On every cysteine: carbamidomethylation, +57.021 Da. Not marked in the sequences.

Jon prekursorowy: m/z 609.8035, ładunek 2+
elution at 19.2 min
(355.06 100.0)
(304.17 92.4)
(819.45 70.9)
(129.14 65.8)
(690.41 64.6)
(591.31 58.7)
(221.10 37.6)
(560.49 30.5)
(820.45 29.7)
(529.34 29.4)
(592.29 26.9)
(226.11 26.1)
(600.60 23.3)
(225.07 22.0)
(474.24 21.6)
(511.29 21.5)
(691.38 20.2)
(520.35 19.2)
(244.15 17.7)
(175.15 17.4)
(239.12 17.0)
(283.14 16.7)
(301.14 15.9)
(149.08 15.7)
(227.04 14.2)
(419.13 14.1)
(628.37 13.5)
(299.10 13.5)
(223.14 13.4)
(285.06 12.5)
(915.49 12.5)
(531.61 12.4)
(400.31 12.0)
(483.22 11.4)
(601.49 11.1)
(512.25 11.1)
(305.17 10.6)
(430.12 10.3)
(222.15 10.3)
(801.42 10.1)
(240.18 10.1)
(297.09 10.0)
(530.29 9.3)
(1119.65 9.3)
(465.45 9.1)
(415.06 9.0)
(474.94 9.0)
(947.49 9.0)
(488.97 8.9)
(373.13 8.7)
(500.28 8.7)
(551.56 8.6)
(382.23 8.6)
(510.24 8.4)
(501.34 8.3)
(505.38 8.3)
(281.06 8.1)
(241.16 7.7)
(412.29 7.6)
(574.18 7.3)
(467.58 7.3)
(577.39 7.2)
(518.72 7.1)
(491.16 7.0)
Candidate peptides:
- VGDKEVATDER 99%
Formula: C49H83N15O21
Precursor mass error: +3.0 ppm
Bond coverage: 9 of 10
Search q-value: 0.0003
Protein match: RNA-editing complex protein nuclease, putative KREPB1 (KREPB1, Q4GZ50)
Protein positions: 572-582
Organism: Trypanosoma brucei
Observed mass: 1217.592 Da
Residues the ladder does not order: G2-D3
Fragment ions: 129.14 (a2+), 175.15 (y1+), 244.15 (a3+), 304.17 (y2+), 382.23 (b4-H2O+), 400.31 (b4+), 419.13 (y3+), 511.29 (b5-H2O+), 520.35 (y4+), 529.34 (b5+), 530.29 (b5+ M+1), 560.49 (y10++), 574.18 (y5-NH3+), 591.31 (y5+), 592.29 (y5+ M+1), 628.37 (b6+), 690.41 (y6+), 691.38 (y6+ M+1), 801.42 (y7-H2O+), 819.45 (y7+), 820.45 (y7+ M+1), 915.49 (b9+), 947.49 (y8+), 1119.65 (y10+)

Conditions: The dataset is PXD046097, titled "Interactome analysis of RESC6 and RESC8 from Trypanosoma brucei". The sample analysed here came from Trypanosoma brucei. Sample details: strain: procyclic form 29-13; material: mitochondrial extract; extract: streptavidin pulldown of biotinylated proteins; genotype: RESC8-TurboID, RESC14 RNAi. The proteins were cleaved with trypsin. Acquisition: HCD on Orbitrap Fusion Lumos. MS2 resolution: low (0.5 m/z tolerance).